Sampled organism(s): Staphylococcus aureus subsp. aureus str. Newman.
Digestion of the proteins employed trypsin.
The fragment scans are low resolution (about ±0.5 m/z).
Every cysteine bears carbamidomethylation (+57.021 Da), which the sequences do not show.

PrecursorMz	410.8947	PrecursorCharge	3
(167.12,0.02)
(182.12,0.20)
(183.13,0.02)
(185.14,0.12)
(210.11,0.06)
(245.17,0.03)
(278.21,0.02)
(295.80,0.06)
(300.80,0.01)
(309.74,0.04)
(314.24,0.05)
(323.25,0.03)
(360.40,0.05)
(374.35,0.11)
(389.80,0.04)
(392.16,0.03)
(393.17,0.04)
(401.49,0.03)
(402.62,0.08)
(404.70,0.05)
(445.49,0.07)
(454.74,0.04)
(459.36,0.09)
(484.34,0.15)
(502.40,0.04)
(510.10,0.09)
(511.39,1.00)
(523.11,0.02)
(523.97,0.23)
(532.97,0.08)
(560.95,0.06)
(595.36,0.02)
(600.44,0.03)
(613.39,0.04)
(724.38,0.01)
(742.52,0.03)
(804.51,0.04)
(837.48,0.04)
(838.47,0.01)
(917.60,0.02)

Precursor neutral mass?
That works out to 1229.662 Da: (m/z − 1.00728) × 3.

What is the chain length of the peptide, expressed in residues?
It contains 10 residues.

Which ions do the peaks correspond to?
y1 185.14 | y2 314.24 | y4 484.34 | y9^2 532.97 | b6^2 374.35 | b7 804.51 | b8 917.60 | b8^2 459.36 | y1-H2O 167.12 | b9^2 or y9-H2O^2 523.97

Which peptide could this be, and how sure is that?
1. R[Label:13C(6)15N(4)]DADR[Label:13C(6)15N(4)]IGIER[Label:13C(6)15N(4)] - 0.98

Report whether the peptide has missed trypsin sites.
No missed sites.